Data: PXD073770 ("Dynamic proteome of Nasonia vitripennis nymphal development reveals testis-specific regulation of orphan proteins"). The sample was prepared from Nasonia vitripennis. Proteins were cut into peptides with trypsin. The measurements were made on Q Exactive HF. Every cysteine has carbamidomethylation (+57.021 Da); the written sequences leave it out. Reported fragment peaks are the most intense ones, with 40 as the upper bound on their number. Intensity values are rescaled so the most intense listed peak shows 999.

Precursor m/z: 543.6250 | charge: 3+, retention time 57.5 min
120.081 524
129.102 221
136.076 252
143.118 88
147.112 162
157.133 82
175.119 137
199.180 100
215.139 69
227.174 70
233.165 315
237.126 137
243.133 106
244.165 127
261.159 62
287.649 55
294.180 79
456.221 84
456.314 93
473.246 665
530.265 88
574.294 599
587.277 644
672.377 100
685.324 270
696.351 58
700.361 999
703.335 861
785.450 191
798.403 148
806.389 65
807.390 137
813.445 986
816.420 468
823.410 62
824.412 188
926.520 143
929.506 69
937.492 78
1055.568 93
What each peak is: y1 at 175.12, internal IL-CO at 199.18, internal EI-CO at 215.14, internal IL at 227.17, y4++ at 237.13, internal EI at 243.13, y5++ at 287.65, y4-NH3 at 456.22, y4 at 473.25, y5 at 574.29, b5 at 587.28, y6-H2O at 685.32, b6 at 700.36, y6 at 703.34, a7 at 785.45, y7-H2O at 798.40, b7 at 813.45, y7 at 816.42, b8 at 926.52, y8 at 929.51, b9 at 1055.57
Rank 1: DRSVEILLETPNSR
Certainty: 0.99
Modifications: none
Formula: C68H117N21O25
Calculated mass: 1627.8529 Da
Intensity explained: 71%
From protein: Apolipophorins (100120378, A0A7M7G5E8)
Position in protein: 1009-1022
Observed mass: 1627.853 Da